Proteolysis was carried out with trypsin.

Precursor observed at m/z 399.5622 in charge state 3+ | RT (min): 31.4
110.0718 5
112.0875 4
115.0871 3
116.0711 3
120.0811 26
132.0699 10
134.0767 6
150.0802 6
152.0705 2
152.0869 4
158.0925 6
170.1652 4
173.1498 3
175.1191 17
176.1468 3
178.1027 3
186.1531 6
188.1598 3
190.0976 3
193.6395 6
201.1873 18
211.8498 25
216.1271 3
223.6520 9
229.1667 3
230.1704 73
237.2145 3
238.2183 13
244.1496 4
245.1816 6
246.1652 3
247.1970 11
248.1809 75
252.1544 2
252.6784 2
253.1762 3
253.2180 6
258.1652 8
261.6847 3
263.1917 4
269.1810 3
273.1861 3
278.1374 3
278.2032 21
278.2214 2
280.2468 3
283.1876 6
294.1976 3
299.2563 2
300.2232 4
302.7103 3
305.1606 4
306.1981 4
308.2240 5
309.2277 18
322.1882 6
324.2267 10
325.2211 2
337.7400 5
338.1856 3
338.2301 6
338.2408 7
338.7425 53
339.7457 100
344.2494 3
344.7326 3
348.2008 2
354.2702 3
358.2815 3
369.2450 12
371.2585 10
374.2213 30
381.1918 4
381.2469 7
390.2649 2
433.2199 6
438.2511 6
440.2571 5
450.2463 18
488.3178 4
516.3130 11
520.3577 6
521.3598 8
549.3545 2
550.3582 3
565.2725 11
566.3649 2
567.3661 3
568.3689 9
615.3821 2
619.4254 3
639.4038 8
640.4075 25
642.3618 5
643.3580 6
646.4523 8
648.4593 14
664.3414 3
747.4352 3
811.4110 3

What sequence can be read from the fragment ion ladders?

For precursor m/z 399.5622 and charge 3+: neutral mass 1195.665 Da.

For the y series, read from the C-terminus and start from water plus a proton (19.018):
y1 175.1191: +156.1013 = R
y2 322.1882: +147.0691 = F
y3 450.2463: +128.0581 = Q
y4 565.2725: +115.0262 = D
y5 664.3414: +99.0689 = V
y6 811.4110: +147.0696 = F
Gap between the last y ion and the whole peptide (MH+): 385.26 = R with the terminal +229.16

The peptide comes out as (tmt)-RFVDQFR, calculated mass 1195.666 Da.

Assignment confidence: 99%
Peak identities: 175.1191 is y1; 322.1882 is y2; 450.2463 is y3; 565.2725 is y4; 664.3414 is y5; 811.4110 is y6; 193.6395 is b1^2; 747.4352 is b4; 374.2213 is b4^2; 438.2511 is b5^2; 158.0925 is y1-NH3; 305.1606 is y2-NH3; 433.2199 is y3-NH3; 516.3130 is b2-NH3; 258.1652 is b2-H2O^2; 615.3821 is b3-NH3; 112.0875 is Imm-R-NH3; 120.0811 is Imm-F; 230.1704 is whole tag